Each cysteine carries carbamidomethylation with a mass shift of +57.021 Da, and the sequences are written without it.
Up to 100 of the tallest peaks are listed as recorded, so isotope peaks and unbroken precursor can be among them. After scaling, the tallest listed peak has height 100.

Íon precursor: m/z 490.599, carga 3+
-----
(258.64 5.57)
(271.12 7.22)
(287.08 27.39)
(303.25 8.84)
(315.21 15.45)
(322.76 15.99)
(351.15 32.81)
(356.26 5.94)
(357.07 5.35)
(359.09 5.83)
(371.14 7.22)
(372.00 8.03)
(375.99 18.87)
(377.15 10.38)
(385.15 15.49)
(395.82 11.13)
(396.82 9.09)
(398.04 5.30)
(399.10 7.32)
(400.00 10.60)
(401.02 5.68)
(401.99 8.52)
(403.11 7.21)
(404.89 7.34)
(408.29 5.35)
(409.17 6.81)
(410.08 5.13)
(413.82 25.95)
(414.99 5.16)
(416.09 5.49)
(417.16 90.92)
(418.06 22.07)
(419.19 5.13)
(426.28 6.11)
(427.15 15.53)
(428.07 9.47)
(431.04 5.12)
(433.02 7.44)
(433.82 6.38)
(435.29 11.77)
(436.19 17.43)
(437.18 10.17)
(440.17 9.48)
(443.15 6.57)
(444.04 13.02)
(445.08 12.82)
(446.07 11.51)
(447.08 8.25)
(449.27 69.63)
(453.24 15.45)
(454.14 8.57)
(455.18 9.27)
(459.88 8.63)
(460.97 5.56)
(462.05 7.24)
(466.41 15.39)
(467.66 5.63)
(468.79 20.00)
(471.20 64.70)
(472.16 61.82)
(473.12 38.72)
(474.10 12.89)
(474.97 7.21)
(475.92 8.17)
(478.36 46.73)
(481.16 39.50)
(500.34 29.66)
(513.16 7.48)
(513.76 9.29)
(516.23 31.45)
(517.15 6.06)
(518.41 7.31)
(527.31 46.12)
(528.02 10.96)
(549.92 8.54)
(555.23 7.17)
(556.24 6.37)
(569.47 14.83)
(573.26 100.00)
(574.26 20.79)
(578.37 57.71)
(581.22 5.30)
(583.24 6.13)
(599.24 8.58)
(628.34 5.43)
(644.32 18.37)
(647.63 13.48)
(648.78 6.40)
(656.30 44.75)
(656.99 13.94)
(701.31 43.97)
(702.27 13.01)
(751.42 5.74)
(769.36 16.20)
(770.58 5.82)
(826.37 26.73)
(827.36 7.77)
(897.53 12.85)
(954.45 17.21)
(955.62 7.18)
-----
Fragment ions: y2+ +QR at 303.25 | y3+ +N at 417.16 | y6+ +GGL at 644.32 | y6++ at 322.76 | y7+ +G at 701.31 | y7++ at 351.15 | y9++ +GL at 436.19 | y11++ +GA at 500.34 | y12++ +V at 549.92 | y13++ +G at 578.37 | b4+ at 315.21 | b6+ +GV at 471.20 | b8+ +GA at 599.24 | b10+ +GL at 769.36 | b10++ at 385.15 | b11+ +G at 826.37 | b11++ at 413.82 | b14++ +GGL at 527.31 | b6-H2O+ at 453.24 | b8-H2O+ at 581.22 | a4+ at 287.08 | b9+ or y15++ at 656.30 | y3+ isotope at 418.06 | y7+ isotope at 702.27 | b11+ isotope at 827.36
ID: ASGVGVGAGLGGGLNQR - near certain, 99%
Modified residues: none; Chemical formula: C60H104N22O21; Theoretical neutral mass: 1468.7746 Da; Bond coverage: 8 of 16; Organism: Mus musculus; Order not shown by the fragments: A1-V4, G7-A8, G9-L10, G12-L14, Q16-R17

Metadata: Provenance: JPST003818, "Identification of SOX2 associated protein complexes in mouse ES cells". The specimen is from Mus musculus. Whole-cell extracts; tandem affinity purification with anti-Flag M2 then anti-HA agarose; SDS-PAGE with silver staining; band excision; LC-MS/MS on LTQ Orbitrap Velos Pro. Recorded for this sample: strain: E14 embryonic stem cells; material: whole-cell extract; genotype: stable expression of Flag-HA-tagged SOX2; treatment: pull-down bait: Flag-HA-SOX2; extract: tandem affinity purification (anti-Flag M2, anti-HA), SDS-PAGE gel band. The digesting enzyme was trypsin. MS used: LTQ Orbitrap Velos Pro. MS2 resolution: low (0.5 m/z tolerance).